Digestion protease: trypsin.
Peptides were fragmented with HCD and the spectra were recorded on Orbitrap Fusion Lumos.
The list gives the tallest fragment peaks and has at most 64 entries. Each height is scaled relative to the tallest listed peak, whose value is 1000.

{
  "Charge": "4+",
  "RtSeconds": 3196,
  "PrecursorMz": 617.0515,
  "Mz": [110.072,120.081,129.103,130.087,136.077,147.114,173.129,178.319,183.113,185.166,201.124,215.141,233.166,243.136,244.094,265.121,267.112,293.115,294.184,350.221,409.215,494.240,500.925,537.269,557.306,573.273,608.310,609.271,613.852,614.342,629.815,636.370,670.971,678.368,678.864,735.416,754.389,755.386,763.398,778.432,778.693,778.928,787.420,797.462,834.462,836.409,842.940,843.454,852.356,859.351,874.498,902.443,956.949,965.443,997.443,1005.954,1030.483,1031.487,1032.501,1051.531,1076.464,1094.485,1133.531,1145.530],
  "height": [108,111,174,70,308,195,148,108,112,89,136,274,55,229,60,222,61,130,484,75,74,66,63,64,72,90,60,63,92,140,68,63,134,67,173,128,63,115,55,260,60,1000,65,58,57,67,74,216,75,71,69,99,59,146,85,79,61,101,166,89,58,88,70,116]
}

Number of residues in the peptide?
Length: 20 residues.

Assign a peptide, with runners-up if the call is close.
IEVIHEENNELNEN[+0.9840]HLQDFK
Match probability: 0.95

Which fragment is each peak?
110.07 Imm-H, 120.08 Imm-F, 129.10 y1-H2O, 130.09 y1-NH3, 147.11 y1, 215.14 a2, 243.14 b2, 294.18 y2, 350.22 internal-VIH, 409.22 y3, 494.24 internal-N[+0.9840]HLQ, 537.27 y4, 573.27 y9++, 629.82 y10++, 670.97 y16+++, 787.42 y6, 902.44 y7, 997.44 y16-NH3++, 1005.95 y16++, 1031.49 y8, 1145.53 y9

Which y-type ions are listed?
y1, y2, y3, y4, y6, y7, y8, y9, y10 and y16.

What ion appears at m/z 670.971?
The signal at m/z 670.971 corresponds to y16+++, namely the last 16 residues (HEENNELNENHLQDFK), charge 3+.

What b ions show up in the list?
b2.